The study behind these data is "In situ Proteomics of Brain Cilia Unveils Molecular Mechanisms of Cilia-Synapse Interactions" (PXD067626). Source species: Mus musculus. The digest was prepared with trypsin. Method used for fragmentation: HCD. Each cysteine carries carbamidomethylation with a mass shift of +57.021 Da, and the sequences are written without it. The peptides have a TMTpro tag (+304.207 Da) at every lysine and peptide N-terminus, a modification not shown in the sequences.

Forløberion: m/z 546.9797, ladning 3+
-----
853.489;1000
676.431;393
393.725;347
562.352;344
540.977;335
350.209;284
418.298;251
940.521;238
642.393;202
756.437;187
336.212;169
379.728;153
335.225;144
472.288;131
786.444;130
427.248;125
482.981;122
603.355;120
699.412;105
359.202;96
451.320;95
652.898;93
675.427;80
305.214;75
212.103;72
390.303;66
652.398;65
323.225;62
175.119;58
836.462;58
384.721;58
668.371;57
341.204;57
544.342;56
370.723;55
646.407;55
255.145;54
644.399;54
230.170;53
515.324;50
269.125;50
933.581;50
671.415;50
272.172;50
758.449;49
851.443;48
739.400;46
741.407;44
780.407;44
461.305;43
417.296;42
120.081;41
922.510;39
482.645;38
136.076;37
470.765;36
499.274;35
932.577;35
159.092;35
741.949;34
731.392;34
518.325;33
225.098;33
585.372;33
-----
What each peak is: 175.12 -> y1, 212.10 -> int(PN), 225.10 -> int(HS), 255.15 -> y2-NH3, 269.13 -> int(PNG), 272.17 -> y2, 305.21 -> tag ion, 341.20 -> b4-H2O++, 350.21 -> b4++, 359.20 -> y3, 384.72 -> b5-H2O++, 393.73 -> b5++, 427.25 -> y8++, 461.31 -> b2, 470.77 -> y9++, 472.29 -> y4, 499.27 -> b7++, 540.98 -> precursor-H2O+++, 544.34 -> b3-H2O, 562.35 -> b3, 585.37 -> y5, 642.39 -> y6, 671.42 -> a4, 699.41 -> b4, 756.44 -> y7, 758.45 -> a5, 786.44 -> b5, 836.46 -> y8-NH3, 853.49 -> y8, 922.51 -> y9-H2O, 940.52 -> y9
Call: VGTHSPNGLLSPR
Conf.: confident
Chemical formula: C65[13C]7H120N20[15N]2O21
Calculated mass: 1637.9174 Da
Precursor mass error: -0.1 ppm
Share of listed intensity explained: 62%
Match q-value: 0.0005
Species: Mus musculus
Observed mass: 1637.917 Da